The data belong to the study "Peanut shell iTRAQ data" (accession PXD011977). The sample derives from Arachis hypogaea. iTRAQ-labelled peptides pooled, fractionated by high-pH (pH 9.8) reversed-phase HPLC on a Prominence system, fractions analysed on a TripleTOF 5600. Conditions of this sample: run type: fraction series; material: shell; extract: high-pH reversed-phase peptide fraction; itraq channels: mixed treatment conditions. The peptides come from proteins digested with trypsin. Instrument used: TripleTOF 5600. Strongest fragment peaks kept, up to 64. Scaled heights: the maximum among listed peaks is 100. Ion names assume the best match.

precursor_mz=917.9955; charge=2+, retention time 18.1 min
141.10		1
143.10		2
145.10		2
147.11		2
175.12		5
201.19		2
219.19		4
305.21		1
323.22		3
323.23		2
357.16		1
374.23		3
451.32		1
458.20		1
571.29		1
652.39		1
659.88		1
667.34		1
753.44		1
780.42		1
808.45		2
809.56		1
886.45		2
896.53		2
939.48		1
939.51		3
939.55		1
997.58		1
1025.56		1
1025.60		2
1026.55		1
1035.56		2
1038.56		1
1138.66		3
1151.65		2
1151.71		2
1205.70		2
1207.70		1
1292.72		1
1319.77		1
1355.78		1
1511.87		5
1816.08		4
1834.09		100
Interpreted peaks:
357.16  b(3)
451.32  y(1)
458.20  b(4)
571.29  b(5)
652.39  y(4)
667.34  b(6)-NH3
753.44  y(5)
780.42  b(7)-NH3
896.53  b(8)
939.51  y(7)
1038.56  y(8)
1151.65  y(9)
Plausible peptides:
  NNQTLILVGETGSGK(+304.21)	good
Modifications: an iTRAQ 8-plex tag on K15; Chemical formula: C71[13C]7H135N22[15N]O27; Monoisotopic mass: 1834.0103 Da; Order taken from the database: N1-Q3, G9-E10, G12-G14